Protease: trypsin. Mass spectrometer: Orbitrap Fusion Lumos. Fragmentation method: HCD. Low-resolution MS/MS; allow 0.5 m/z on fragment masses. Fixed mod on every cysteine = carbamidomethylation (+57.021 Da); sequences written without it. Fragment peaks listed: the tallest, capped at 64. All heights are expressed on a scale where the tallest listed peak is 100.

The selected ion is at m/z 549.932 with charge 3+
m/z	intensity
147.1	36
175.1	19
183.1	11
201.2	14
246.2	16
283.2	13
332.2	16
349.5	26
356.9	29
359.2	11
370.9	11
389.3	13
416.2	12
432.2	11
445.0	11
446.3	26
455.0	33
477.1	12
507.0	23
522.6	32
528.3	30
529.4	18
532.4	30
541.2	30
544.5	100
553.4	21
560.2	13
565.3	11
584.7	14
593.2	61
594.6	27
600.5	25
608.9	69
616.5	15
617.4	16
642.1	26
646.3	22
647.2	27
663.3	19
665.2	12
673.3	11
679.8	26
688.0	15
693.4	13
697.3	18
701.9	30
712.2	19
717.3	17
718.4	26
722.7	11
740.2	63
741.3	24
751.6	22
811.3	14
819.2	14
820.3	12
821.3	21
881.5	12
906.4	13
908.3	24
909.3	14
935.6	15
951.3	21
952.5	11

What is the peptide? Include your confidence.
{"CREFFPNHQWVK": "confident, 99%"}

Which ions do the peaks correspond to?
mz,ion
147.1,y1
246.2,y2
432.2,y3
455.0,y7²⁺
528.3,y8²⁺
560.2,y4
593.2,b4
608.9,b9²⁺
697.3,y5
701.9,b10²⁺
740.2,b5
741.3,b5 isotope
751.6,b11²⁺
811.3,y6
908.3,y7
909.3,y7 isotope
951.3,b7
952.5,b7 isotope

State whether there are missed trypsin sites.
1 missed, following R2.

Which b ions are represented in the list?
b4, b5, b7, b9, b10 and b11.

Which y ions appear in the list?
y1, y2, y3, y4, y5, y6, y7 and y8.

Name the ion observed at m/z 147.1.
The annotation at m/z 147.1 is y1, which stands for the last residue (K), charge 1+.